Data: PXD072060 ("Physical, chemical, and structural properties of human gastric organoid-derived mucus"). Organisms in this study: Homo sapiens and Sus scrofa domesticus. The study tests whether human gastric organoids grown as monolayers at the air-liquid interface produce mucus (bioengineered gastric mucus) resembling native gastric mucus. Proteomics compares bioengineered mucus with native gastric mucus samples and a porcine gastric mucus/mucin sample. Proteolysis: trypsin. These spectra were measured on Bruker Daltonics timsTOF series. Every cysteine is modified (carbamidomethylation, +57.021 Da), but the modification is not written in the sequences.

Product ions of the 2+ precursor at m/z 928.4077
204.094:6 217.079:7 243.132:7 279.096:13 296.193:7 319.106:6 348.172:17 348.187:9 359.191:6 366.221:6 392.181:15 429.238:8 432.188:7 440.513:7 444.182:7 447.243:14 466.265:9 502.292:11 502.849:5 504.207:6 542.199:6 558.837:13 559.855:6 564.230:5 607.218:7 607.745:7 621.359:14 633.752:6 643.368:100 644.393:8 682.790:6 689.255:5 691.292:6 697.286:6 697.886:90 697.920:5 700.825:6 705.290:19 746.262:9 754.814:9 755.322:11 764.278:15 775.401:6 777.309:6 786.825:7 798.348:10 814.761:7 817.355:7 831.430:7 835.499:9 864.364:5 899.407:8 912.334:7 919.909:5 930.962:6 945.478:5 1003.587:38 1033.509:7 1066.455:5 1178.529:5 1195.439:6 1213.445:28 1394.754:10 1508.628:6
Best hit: TCGLCGDFNGMPVVSEL
Conf.: high, 99%
Lower-ranked matches: none in contention
Mods: only the fixed ones; Chemical formula: C77H122N20O27S3; Calculated monoisotopic mass: 1854.7950 Da; Precursor mass error: +3.1 ppm; Share of listed intensity explained: 33%; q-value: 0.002; Source protein: Mucin-5AC (MUC5AC, P98088); Protein's organism: Homo sapiens; Stretches of unproven order: T1-G3, C5-D7, G10-M11, P12-V13, S15-L17
Interpreted peaks:
y3+: 348.172
y4+: 447.243
y6+: 643.368
y8+: 831.430
y9+: 945.478
b3+: 319.106
b4+: 432.188
b7+: 764.278
b11+: 1213.445
b14+: 1508.628
y2-H2O+: 243.132
y4-H2O+: 429.238
b7-H2O+: 746.262
b11-H2O+: 1195.439
precursor-NH3++: 919.909